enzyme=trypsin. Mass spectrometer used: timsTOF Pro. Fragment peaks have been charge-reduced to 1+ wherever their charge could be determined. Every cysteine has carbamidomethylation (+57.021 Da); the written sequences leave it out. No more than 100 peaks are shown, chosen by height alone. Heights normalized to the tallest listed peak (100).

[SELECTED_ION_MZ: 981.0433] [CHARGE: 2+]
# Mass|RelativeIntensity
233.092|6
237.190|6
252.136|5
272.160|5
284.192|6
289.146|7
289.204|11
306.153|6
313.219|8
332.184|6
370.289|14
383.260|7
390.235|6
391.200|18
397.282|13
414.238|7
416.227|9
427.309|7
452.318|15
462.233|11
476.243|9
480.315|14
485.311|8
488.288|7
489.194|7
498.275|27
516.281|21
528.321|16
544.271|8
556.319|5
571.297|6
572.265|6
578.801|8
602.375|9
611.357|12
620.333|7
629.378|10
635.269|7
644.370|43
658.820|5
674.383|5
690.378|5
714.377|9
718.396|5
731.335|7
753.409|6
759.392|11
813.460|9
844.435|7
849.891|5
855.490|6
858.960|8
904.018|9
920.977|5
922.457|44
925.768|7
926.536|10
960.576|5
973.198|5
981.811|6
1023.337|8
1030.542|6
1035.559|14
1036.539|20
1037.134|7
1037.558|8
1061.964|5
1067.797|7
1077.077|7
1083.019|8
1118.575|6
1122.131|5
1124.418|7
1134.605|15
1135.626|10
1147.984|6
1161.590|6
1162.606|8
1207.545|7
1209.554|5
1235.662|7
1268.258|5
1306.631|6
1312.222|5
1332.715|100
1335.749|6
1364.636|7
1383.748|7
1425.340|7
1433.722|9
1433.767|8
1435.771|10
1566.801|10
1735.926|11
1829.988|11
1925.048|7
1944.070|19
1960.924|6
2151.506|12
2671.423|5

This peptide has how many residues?
17 residues.

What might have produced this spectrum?
ILGLMTPTVLYDVQELR
Confidence: confident, 99%

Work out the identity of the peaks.
1332.715 y11, 922.457 y7, 644.370 y5, 528.321 b5, 1134.605 y9, 1035.559 y8, 397.282 b4, 611.357 b6-H2O, 1829.988 y16-H2O, 759.392 y6, 926.536 b9, 629.378 b6, 1433.767 y12, 858.960 y15-H2O++, 1235.662 y10, 284.192 b3

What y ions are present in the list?
y5, y6, y7, y8, y9, y10, y11 and y12.

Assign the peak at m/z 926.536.
m/z 926.536 is assigned as b9, that is, the first 9 residues (ILGLMTPTV), charge 1+.